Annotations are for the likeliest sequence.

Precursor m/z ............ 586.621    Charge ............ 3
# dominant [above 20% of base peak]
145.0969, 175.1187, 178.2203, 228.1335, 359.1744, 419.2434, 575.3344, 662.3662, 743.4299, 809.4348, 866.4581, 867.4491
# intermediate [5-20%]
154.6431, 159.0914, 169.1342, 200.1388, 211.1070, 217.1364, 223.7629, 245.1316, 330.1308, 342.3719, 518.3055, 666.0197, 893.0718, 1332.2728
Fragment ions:
- y(1) +R, 175.12
- y(3) +ML, 419.24
- y(5) +GV, 575.33
- y(6) +S, 662.37
- y(7) +F, 809.43
- y(8) +G, 866.46
- a(2), 145.10
- internal-LN-CO, 200.14
- internal-ML-CO, 217.14
- internal-LN, 228.13
- internal-ML, 245.13
- internal-AEE, 330.13
First choice: TAEEALNYGFSGVMLR
Estimated confidence: high, 90%
Other contenders: nothing close
Elemental formula: C77H120N20O25S
Bond coverage: 6 of 15
Protein's organism: Homo sapiens
Observed mass: 1756.841 Da
Specificity: one end was not made by the enzyme
Order taken from the database: T1-Y8, G12-V13, M14-L15

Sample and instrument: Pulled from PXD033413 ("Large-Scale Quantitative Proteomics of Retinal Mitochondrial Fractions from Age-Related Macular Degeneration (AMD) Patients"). Organism(s): Homo sapiens. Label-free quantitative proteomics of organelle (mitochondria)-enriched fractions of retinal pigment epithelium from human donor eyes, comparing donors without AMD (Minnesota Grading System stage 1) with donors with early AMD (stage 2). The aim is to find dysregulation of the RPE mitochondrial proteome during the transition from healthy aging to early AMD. Sample details: material: retinal pigment epithelium, organelle-enriched fraction; clinical group: early AMD (Minnesota Grading System stage 2). Digestion was done with trypsin. Instrument for these spectra: Orbitrap Fusion Lumos.